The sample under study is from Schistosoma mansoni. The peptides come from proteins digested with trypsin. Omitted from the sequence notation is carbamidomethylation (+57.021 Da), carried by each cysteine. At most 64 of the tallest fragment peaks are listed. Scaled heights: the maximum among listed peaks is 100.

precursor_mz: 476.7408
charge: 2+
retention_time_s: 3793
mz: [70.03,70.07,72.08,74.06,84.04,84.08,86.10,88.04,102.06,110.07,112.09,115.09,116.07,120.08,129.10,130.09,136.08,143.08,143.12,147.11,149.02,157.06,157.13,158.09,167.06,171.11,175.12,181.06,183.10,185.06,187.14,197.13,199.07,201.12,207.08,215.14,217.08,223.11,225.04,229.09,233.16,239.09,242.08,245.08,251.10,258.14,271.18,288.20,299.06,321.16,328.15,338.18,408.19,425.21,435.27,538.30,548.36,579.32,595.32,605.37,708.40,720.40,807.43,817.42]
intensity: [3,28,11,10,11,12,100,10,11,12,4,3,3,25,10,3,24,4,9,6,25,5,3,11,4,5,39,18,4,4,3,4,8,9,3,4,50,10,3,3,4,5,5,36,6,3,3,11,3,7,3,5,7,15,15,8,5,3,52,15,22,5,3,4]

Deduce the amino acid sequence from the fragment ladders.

A neutral mass of 951.467 Da follows from the precursor at m/z 476.7408 with charge 2+.

The y series is read from the C-terminus and starts from water plus a proton (19.018):
y1 175.12: +156.10 = R
y2 338.18: +163.06 = Y
y3 425.21: +87.03 = S
y4 538.30: +113.09 = L/I
y5 595.32: +57.02 = G
y6 708.40: +113.08 = L/I
Final y -> MH+: 244.07 = a gap (could be D + E, or M(+15.99) + P, in either order)

Result: [gap 244.07]LGLSYR, incomplete where a mass is shown. Any L could be I.

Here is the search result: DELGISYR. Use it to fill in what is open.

244.07 Da is DE, whose residues add up to 244.070.
Calculated mass 951.466 Da; observed 951.467 Da.

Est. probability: 99%
Annotated peaks: {"84.04": "imm(E-H2O)", "86.10": "imm(L/I)", "88.04": "a1", "102.06": "imm(E)", "112.09": "imm(R-NH3)", "136.08": "imm(Y)", "143.12": "int. LG-CO", "158.09": "y1-NH3", "171.11": "int. LG", "175.12": "y1", "201.12": "int. IS", "217.08": "a2", "223.11": "int. SY-CO", "245.08": "b2", "251.10": "int. SY", "258.14": "int. GIS", "321.16": "y2-NH3", "338.18": "y2", "408.19": "y3-NH3", "425.21": "y3", "538.30": "y4", "595.32": "y5", "708.40": "y6"}
Another precursor seems to contribute: M(+15.99)SDGLFLR, charge 2, m/z 477.74; its peaks: y2 288.20, y3 435.27, y4 548.36, y5 605.37, y6 720.40, y7 807.43